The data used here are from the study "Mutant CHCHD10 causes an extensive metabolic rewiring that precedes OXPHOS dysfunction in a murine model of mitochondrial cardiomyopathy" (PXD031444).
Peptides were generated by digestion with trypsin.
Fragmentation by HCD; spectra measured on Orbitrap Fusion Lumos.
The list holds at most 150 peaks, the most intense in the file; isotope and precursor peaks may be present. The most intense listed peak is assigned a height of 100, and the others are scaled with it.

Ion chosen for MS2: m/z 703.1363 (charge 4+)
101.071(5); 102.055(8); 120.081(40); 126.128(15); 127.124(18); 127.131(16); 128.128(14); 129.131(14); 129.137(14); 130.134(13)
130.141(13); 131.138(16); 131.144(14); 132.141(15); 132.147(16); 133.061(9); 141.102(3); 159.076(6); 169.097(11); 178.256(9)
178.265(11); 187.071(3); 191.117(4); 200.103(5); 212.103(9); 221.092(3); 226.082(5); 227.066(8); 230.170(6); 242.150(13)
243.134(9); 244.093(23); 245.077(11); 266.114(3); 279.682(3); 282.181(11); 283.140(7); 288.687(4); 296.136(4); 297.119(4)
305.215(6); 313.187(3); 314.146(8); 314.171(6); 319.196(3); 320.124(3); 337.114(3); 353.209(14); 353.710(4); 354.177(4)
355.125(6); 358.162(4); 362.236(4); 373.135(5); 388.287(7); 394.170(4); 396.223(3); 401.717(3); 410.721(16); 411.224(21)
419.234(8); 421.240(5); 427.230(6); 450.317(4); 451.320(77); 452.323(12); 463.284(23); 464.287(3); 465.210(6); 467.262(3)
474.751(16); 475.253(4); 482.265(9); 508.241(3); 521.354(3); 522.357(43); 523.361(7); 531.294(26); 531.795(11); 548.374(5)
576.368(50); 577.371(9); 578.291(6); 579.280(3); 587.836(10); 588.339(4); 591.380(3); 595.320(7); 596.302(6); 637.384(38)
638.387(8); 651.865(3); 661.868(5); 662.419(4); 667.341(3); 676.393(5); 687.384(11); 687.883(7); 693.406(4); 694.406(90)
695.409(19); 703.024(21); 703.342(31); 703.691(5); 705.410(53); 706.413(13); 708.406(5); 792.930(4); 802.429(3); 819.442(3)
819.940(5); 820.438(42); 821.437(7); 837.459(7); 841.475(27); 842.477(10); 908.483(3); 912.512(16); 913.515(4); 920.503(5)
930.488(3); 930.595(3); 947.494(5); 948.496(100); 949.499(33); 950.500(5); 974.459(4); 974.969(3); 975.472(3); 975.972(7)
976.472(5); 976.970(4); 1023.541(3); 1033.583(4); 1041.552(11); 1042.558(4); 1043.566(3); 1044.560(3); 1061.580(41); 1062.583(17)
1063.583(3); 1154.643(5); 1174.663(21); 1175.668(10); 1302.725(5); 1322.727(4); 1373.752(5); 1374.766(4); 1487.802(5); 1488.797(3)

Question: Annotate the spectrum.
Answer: 451.320 is y1, 522.357 is y2, 637.384 is y3, 319.196 is y3++, 694.406 is y4, 841.475 is y5, 421.240 is y5++, 912.512 is y6, 1041.552 is y7, 1154.643 is y8, 1322.727 is y10, 661.868 is y10++, 362.236 is b1, 463.284 is b2, 576.368 is b3, 705.410 is b4, 820.438 is b5, 948.496 is b6, 1061.580 is b7, 1174.663 is b8, 1302.725 is b9, 1373.752 is b10, 1487.802 is b11, 676.393 is y4-H2O, 1023.541 is y7-H2O, 802.429 is b5-H2O, 930.488 is b6-H2O, 1044.560 is b7-NH3, 548.374 is a3, 920.503 is a6, 1033.583 is a7, 141.102 is int. PA-CO, 159.076 is int. N[Deamidated]A-CO, 169.097 is int. PA, 187.071 is int. N[Deamidated]A, 200.103 is int. QA, 212.103 is int. NP, 227.066 is int. ED-H2O, 242.150 is int. QI, 243.134 is int. LE, 244.093 is int. DQ, 245.077 is int. ED, 282.181 is int. PAL, 283.140 is int. ANP, 313.187 is int. IQA, 314.146 is int. QAN, 314.171 is int. ALE, 320.124 is int. FGN[Deamidated], 354.177 is int. ANPA, 355.125 is int. EDQ-H2O, 358.162 is int. LED, 373.135 is int. EDQ, 396.223 is int. NPAL, 411.224 is int. PALE, 427.230 is int. IQAN, 101.071 is immonium Q, 102.055 is immonium E, 120.081 is immonium F, 305.215 is intact tag, 126.128 is reporter, 127.124 is reporter, 127.131 is reporter, 128.128 is reporter, 129.131 is reporter, 129.137 is reporter, 130.134 is reporter, 130.141 is reporter, 131.138 is reporter, 131.144 is reporter, 132.141 is reporter, 132.147 is reporter, 452.323 is y1 M+1, 464.287 is b2 M+1, 523.361 is y2 M+1, 577.371 is b3 M+1, 638.387 is y3 M+1, 695.409 is y4 M+1, 706.413 is b4 M+1, 821.437 is b5 M+1, 842.477 is y5 M+1, 913.515 is y6 M+1, 949.499 is b6 M+1, 950.500 is b6 M+2, 1042.558 is y7 M+1, 1043.566 is y7 M+2, 1062.583 is b7 M+1, 1063.583 is b7 M+2, 1175.668 is b8 M+1, 1374.766 is b10 M+1, 1488.797 is b11 M+1

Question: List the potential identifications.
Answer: [TMTpro]-GTLEDQIIQANPALEAFGN[Deamidated]AK[TMTpro]
Chance of being right: 99%
Lower-ranked matches: none

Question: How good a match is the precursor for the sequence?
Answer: The computed m/z is 703.1361; the error is therefore +0.2 ppm.

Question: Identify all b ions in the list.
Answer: b1, b2, b3, b4, b5, b6, b7, b8, b9, b10 and b11.

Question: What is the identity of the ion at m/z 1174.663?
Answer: What appears at m/z 1174.663 is b8, namely the first 8 residues (GTLEDQII), charge 1+.